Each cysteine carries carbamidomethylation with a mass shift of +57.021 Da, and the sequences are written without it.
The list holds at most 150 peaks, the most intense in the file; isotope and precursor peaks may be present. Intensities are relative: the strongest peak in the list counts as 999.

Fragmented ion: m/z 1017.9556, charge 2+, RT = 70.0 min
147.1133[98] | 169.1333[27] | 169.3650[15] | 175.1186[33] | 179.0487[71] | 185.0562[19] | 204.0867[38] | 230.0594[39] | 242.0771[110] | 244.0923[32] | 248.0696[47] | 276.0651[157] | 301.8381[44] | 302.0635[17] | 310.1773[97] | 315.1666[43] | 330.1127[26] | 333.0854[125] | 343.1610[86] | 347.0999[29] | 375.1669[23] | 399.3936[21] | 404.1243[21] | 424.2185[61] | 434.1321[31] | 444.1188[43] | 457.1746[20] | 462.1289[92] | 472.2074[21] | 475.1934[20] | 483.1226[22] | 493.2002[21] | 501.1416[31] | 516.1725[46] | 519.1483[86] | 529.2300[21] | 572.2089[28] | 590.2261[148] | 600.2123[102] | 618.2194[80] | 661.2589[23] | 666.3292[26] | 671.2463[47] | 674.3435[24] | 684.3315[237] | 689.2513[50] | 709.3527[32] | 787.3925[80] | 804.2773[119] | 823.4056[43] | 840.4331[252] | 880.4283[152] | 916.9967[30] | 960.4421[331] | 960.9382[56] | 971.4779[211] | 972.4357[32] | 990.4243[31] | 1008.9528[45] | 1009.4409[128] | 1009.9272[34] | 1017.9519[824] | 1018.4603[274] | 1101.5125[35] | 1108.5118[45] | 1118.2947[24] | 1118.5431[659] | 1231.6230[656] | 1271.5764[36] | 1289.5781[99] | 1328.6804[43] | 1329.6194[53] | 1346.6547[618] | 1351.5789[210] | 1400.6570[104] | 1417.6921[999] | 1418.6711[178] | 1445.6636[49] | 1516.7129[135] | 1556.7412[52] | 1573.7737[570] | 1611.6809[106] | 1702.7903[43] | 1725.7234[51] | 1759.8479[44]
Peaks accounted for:
y1 147.1133
int. GEG 244.0923
a2 248.0696
b2 276.0651
y2 310.1773
b3 333.0854
int. GEGV 343.1610
int. CGE 347.0999
int. PYN 375.1669
int. CGEG 404.1243
y3 424.2185
a4 434.1321
b4-H2O 444.1188
b4 462.1289
b5-H2O 501.1416
b5 519.1483
a6 590.2261
b6-H2O 600.2123
b6 618.2194
a7 661.2589
b7-H2O 671.2463
y5 684.3315
b7 689.2513
y11 2+ 709.3527
y13 2+ 787.3925
b8 804.2773
y6-NH3 823.4056
y6 840.4331
y15 2+ 880.4283
y16 2+ 960.4421
y16 2+ isotope 960.9382
y7 971.4779
prec-H2O 2+ 1008.9528
prec-NH3 2+ 1009.4409
prec 2+ 1017.9519
prec 2+ isotope 1018.4603
y8-NH3 1101.5125
y8 1118.5431
y9 1231.6230
y10-NH3 1329.6194
y10 1346.6547
b12 1351.5789
y11-NH3 1400.6570
y11 1417.6921
y13-NH3 1556.7412
y13 1573.7737
b14 1611.6809
b15 1725.7234
y15 1759.8479
First choice: N(+0.98)CGEGVADIFMRPYNYK (very high, 99%)
Modifications: deamidation on N1
Chemical formula: C89H131N23O28S2
Intensity explained: 85%
Backbone bonds with an ion: 15 of 16
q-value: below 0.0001
Protein's organism: Sordaria macrospora
Neutral mass: 2033.897 Da
Residues whose order the peaks leave open: P13-Y14

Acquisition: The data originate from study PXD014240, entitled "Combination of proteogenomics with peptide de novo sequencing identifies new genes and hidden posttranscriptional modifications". Sampled organism(s): Sordaria macrospora. The proteins had been digested by trypsin.